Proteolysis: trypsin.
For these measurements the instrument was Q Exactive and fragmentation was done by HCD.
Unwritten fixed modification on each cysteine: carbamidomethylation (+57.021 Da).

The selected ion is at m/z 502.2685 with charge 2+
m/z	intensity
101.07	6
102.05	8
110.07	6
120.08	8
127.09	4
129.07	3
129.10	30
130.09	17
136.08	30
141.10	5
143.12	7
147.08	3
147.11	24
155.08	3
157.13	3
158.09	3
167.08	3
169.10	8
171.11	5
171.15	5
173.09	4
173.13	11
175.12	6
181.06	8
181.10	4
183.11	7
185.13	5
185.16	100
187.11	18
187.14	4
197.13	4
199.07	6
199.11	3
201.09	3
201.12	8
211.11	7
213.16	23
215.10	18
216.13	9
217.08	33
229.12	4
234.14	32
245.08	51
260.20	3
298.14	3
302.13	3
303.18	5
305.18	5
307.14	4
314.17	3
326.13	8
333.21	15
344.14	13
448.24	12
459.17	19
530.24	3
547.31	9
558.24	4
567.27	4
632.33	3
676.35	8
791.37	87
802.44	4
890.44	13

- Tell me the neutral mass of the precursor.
  Take the m/z, subtract 1.00728, multiply what remains by 2, and you get 1002.522 Da.

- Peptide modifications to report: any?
  No, none.

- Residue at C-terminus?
  Lysine, K.

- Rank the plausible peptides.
  1. LVDEVDVSK (confidence 0.99)

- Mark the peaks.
  147.11 y1 +K | 234.14 y2 +S | 333.21 y3 +V | 448.24 y4 +D | 547.31 y5 +V | 676.35 y6 +E | 791.37 y7 +D | 890.44 y8 +V | 213.16 b2 +LV | 129.10 y1-H2O | 130.09 y1-NH3 | 216.13 y2-H2O | 185.16 a2 | 169.10 internal-VS-H2O | 187.11 internal-VS | 201.12 internal-EV-CO | 211.11 internal-EV-H2O | 215.10 internal-VD | 217.08 internal-DE-CO | 229.12 internal-EV | 245.08 internal-DE | 302.13 internal-DVS | 314.17 internal-VDV | 326.13 internal-VDE-H2O | 344.14 internal-VDE | 459.17 internal-DEVD | 102.05 imm E